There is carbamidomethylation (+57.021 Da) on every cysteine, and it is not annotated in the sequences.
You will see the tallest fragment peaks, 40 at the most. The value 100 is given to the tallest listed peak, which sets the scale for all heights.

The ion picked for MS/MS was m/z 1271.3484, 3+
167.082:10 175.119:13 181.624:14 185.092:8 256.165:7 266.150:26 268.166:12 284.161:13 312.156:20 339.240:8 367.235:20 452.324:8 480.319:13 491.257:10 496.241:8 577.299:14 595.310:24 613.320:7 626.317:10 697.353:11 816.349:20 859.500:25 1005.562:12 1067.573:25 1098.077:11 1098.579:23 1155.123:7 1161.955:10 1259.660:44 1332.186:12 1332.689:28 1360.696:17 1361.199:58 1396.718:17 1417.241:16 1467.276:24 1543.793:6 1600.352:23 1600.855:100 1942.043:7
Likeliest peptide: DTLPSVPGIVLGPEELPVEVVQFHPTSDGVLVSTAGR (probable)
PTMs: none; Formula: C171H275N43O55; Theoretical neutral mass: 3811.0044 Da; Backbone bonds with an ion: 11 of 36; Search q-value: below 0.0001
Annotation:
175.119: y1
266.150: internal-PSV-H2O
268.166: internal-PGI
284.161: internal-PSV
312.156: b3-H2O
367.235: internal-VPGI
480.319: internal-PGIVL
491.257: y5
496.241: b5-H2O
595.310: b6-H2O
613.320: b6
859.500: y9
1098.077: y21 2+
1098.579: y21 2+ isotope
1259.660: y13
1332.186: y25 2+
1332.689: y25 2+ isotope
1360.696: y26 2+
1396.718: y14
1417.241: y27 2+
1543.793: y15
1600.352: y31 2+

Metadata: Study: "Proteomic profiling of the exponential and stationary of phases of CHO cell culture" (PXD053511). Source species: Cricetulus griseus. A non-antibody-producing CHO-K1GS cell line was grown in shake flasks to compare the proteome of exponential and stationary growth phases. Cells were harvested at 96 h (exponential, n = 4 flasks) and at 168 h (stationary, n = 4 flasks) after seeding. The sample: strain: CHO-K1GS (non-antibody producing); material: cell pellet; medium: CD FortiCHO with 4 mM L-glutamine; treatment: cycloheximide before harvest; dose: 100 µg/ml for 5 min; time: 96 h (exponential phase). The peptides come from proteins digested with trypsin. Fragmentation was carried out by HCD, with Orbitrap Eclipse as the instrument.